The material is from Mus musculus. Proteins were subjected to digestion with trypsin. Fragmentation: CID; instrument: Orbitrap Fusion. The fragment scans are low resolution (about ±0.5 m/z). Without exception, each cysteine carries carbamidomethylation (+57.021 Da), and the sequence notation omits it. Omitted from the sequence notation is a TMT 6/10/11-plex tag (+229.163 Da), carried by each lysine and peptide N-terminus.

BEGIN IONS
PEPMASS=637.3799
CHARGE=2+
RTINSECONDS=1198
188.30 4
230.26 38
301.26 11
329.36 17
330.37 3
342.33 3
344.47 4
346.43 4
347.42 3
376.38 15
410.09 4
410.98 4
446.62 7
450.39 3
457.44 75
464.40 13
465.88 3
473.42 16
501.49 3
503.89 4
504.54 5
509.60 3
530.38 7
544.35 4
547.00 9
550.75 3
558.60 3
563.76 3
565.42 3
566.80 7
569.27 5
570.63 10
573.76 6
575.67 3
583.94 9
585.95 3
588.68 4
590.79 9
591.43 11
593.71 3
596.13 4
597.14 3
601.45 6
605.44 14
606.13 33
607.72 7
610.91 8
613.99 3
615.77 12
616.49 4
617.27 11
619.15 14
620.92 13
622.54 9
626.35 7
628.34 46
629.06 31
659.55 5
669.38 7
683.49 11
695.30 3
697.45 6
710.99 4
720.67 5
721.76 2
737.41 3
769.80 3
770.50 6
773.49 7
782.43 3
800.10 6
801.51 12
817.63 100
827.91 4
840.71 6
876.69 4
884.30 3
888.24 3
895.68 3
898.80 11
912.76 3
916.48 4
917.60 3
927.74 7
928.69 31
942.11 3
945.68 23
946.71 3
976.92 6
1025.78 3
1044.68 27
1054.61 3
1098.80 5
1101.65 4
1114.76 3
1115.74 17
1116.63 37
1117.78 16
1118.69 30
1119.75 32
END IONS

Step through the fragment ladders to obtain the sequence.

For precursor m/z 637.3799 and charge 2+: neutral mass 1272.745 Da.

y ions, from the C-terminus, starting at water plus a proton (19.018):
y1 376.38: +357.36 = K(+229.16)
y2 504.54: +128.16 = Q
y3 591.43: +86.89 = S
y5 817.63: +226.20 = a gap that could be E + P, or L/I + L/I
y6 945.68: +128.05 = Q
Whole peptide (MH+) minus the last y ion: 328.07 = V with the terminal +229.16

Take a proton (1.007) as the start and read the b series from the N-terminus:
b1 329.36: +328.35 = V with the terminal +229.16
b2 457.44: +128.08 = Q
b4 683.49: +226.05 = a gap that could be E + P, or L/I + L/I
b5 770.50: +87.01 = S
Step from the last b ion to MH+ less water: 485.24 = a gap that could be K(+229.16) + Q

Partial sequence: VQ(226.05 Da)SQK.

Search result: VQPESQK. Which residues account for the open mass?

- PE: calculated 226.095, observed 226.05
The whole peptide comes to 1272.744 Da, against 1272.745 measured.

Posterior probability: 0.98
Ions assigned: a1 = 301.26, b1 = 329.36, y1 = 376.38, b2 = 457.44, y6-18(2+) = 464.40, y6(2+) = 473.42, y2 = 504.54, y3 = 591.43, p-18(2+) = 628.34, b4 = 683.49, b5 = 770.50, y5 = 817.63, y6 = 945.68, y6+i = 946.71